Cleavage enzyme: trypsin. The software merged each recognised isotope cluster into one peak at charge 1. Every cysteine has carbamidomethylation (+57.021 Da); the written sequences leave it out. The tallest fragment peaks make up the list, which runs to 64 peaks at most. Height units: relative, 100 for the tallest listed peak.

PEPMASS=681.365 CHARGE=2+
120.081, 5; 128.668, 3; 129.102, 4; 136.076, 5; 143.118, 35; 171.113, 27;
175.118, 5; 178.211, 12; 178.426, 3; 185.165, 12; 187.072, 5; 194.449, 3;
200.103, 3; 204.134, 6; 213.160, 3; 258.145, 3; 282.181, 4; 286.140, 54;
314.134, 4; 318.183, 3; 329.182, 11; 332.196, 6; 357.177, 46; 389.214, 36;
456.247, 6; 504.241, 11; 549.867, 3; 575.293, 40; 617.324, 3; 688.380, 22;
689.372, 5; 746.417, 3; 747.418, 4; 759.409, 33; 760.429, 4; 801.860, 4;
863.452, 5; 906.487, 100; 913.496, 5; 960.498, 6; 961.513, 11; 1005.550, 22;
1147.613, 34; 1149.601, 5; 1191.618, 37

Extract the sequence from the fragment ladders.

The precursor appears at m/z 681.365 with charge 2+; its neutral mass is 1360.715 Da.

The y-ion series, read from the C-terminus, with a start of 19.018 (water plus a proton):
y2 204.134: +185.116 = tentatively G + K, order unknown
y3 332.196: +128.062 = Q
y4 389.214: +57.018 = G
y5 575.293: +186.079 = W
y6 688.380: +113.087 = L/I
y7 759.409: +71.029 = A
y8 906.487: +147.078 = F
y9 1005.550: +99.063 = V
y? 1191.618: +186.068 = tentatively W, or A + D, or E + G, order unknown
From the last y ion to the whole peptide (MH+): 170.10 = tentatively A + V, or G + L/I, order unknown

The b series is read from the N-terminus and starts from a proton (1.007):
b2 171.113: +170.106 = tentatively A + V, or G + L/I, order unknown
b3 286.140: +115.027 = D
b4 357.177: +71.037 = A
b5 456.247: +99.070 = V

The steps fix <170.106>DAVFALWGQ<185.116>, where a mass stands for residues that they leave open. L stands for leucine or isoleucine, which have the same mass.

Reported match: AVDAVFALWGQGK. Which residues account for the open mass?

Gap 170.106 -> AV (170.106)
Gap 185.116 -> GK (185.116)
The whole peptide comes to 1360.714 Da, against 1360.715 measured.

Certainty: 99%
Fragment matches: imm. F (120.081), y1-H2O (129.102), a2 (143.118), b2 (171.113), internal DA (187.072), y2 (204.134), a3 (258.145), b3 (286.140), internal AVF (318.183), a4 (329.182), y3 (332.196), b4 (357.177), y4 (389.214), b5 (456.247), y5 (575.293), y6 (688.380), y7 (759.409), y8 (906.487), y9 (1005.550), y11 (1191.618)